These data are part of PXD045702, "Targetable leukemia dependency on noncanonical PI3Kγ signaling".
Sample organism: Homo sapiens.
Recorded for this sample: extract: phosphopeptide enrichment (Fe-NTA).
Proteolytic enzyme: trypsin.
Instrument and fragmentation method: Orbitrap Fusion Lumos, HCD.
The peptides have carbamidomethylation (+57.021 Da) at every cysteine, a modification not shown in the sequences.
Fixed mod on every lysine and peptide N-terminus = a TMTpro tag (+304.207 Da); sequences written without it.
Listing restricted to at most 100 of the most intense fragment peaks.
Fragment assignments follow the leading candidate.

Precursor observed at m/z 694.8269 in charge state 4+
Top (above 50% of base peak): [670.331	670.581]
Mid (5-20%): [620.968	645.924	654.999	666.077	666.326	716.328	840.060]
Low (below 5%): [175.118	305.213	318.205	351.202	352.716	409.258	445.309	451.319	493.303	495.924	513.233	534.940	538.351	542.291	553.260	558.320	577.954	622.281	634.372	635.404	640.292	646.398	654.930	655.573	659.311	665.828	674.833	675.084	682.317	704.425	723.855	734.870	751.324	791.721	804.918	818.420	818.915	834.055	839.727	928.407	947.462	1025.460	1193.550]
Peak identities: 175.12 = y1, 716.33 = y5, 928.41 = y7, 1025.46 = y8, 513.23 = y8++, 1193.55 = y10, 723.86 = y12++, 534.94 = y13+++, 577.95 = y14+++, 620.97 = y15+++, 659.31 = y16+++, 634.37 = b3, 666.33 = y11-H2O++, 818.42 = b5-H3PO4, 947.46 = b6-H3PO4, 670.33 = precursor-H3PO4++++, 305.21 = tag ion, 670.58 = precursor-H3PO4++++ isotope
Best candidate: TLDS(+79.97)DEERPRPAPPDWSHMR
Probability correct: 98%
Modifications: phosphorylation on S4
Calculated mass: 2775.2761 Da
Precursor mass error: +0.9 ppm
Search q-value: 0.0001
Protein's organism: Homo sapiens
Neutral mass: 2775.278 Da
Stretches of unproven order: T1-D3, P9-R10, P11-A12, P14-D15, W16-M19